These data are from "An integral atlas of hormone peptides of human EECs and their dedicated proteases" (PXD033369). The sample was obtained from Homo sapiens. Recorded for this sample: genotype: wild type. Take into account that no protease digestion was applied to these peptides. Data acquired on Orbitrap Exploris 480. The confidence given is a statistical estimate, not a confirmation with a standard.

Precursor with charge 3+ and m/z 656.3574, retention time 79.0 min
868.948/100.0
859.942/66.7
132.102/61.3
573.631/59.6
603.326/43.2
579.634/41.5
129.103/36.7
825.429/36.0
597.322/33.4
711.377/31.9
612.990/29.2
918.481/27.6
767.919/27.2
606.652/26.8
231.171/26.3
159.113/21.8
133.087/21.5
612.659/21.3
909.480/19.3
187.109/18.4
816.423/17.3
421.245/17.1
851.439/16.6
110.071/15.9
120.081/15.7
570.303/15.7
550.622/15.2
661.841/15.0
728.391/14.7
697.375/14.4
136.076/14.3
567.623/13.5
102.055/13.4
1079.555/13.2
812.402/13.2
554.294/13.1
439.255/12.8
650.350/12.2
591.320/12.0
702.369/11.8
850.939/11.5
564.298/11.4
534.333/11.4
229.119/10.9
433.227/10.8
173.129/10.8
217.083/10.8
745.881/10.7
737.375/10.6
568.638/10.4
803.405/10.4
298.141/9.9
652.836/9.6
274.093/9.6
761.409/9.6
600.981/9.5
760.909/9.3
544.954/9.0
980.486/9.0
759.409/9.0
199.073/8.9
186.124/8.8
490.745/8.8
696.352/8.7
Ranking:
- ESVGKGAVHDVKDVLDSVL [0.99]
Mods: none
Elemental formula: C85H143N23O30
Precursor mass error: +6.7 ppm
Share of listed intensity explained: 51%
From protein: Dermcidin (DCD, P81605)
Species: Homo sapiens
Peak identities: 868.948 is b17 2+, 859.942 is b17-H2O 2+, 132.102 is y1, 825.429 is b16 2+, 711.377 is b14 2+, 918.481 is b18 2+, 767.919 is b15 2+, 231.171 is y2, 159.113 is internal SV-CO, 909.480 is b18-H2O 2+, 187.109 is internal SV, 816.423 is b16-H2O 2+, 110.071 is imm. H, 661.841 is b13 2+, 728.391 is b8, 102.055 is a1, 1079.555 is b11, 650.350 is p-H2O 3+, 702.369 is b14-H2O 2+, 229.119 is internal LD, 433.227 is y4, 217.083 is b2, 298.141 is b3-H2O, 652.836 is b13-H2O 2+, 980.486 is b10, 759.409 is b15-NH3 2+, 199.073 is b2-H2O, 186.124 is internal GK, 490.745 is b10 2+